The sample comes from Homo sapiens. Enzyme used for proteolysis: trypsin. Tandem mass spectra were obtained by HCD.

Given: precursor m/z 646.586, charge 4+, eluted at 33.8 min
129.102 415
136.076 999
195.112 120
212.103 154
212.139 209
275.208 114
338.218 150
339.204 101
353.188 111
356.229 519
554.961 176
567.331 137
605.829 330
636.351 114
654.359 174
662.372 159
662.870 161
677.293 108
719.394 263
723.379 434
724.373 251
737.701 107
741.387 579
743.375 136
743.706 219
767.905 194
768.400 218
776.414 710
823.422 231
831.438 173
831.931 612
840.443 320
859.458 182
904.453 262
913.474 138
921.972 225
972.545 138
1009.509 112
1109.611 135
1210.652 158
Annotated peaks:
ion	m/z
y1-H2O+	129.10
imm. Y	136.08
internal PN	212.10
y2+	275.21
b3-H2O+	338.22
b3-NH3+	339.20
b3+	356.23
y10++	605.83
b6-H2O+	636.35
b6+	654.36
y11++	662.37
y11++ isotope	662.87
internal PNSSYQ	677.29
y12++	719.39
b7-H2O+	723.38
b7+	741.39
y19+++	743.38
y19+++ isotope	743.71
y13-NH3++	767.91
y13-NH3++ isotope	768.40
y13++	776.41
y14-H2O++	831.44
y14-NH3++	831.93
y14++	840.44
y7+	859.46
b8+	904.45
y15++	921.97
y8+	972.55
y9+	1109.61
y10+	1210.65
Assignment: KVQPNSSYQNNITHLNNENLKK (very high, 99%)
Modifications: none
Formula: C110H179N35O37
Calculated mass: 2582.3201 Da
Bond coverage: 12 of 21
Source protein: Cyclin-dependent kinase 5 activator 1 (CDK5R1, Q15078)
Protein positions: 67-88
Taxon: Homo sapiens
Observed mass: 2582.315 Da
Order taken from the database: K1-Q3, P4-S6, N16-L20